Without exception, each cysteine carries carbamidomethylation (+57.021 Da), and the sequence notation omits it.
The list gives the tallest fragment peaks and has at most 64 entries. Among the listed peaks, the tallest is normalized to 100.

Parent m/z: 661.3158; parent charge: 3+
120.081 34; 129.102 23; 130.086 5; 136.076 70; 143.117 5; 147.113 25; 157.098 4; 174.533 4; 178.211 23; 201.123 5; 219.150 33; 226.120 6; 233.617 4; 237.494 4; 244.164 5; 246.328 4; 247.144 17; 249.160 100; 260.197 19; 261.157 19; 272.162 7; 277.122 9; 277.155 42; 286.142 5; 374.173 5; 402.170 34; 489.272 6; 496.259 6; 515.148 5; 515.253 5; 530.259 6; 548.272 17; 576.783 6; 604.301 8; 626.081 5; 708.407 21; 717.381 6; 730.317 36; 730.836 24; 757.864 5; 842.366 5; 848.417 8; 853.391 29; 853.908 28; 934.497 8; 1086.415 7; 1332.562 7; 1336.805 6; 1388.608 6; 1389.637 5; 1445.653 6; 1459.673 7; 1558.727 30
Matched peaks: 147.11 [y1] | 261.16 [y2] | 489.27 [y4] | 604.30 [y5] | 717.38 [y6] | 848.42 [y7] | 1388.61 [y12] | 1459.67 [y13] | 730.32 [y13^2] | 1558.73 [y14] | 853.39 [y15^2] | 277.16 [b2] | 129.10 [y1-H2O] | 130.09 [y1-NH3] | 249.16 [a2] | 219.15 [int FV-CO] | 247.14 [int FV] | 120.08 [Imm-F] | 136.08 [Imm-Y]
Likeliest peptide: YIFVASDSNHMIDDLNK [firm, 99%]
Molecular formula: C87H132N22O29S; Monoisotopic mass: 1980.9251 Da; Precursor error: +0.2 ppm; Explained intensity: 62%; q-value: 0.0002; Organism: Trichoplusia ni; Observed mass: 1980.926 Da; Stretches of unproven order: Y1-I2, S6-H10, D14-L15

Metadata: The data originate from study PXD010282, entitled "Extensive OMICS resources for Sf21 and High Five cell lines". The study's record names Spodoptera frugiperda and Trichoplusia ni. Sample details: strain: High Five; material: cells; extract: tryptic peptides, high pH reversed-phase prefractionated; method: MaxQuant Andromeda peak list, HCD FTMS. The enzyme used for digestion was trypsin. Where isotope peaks gave a fragment's charge, it was converted to its singly charged m/z.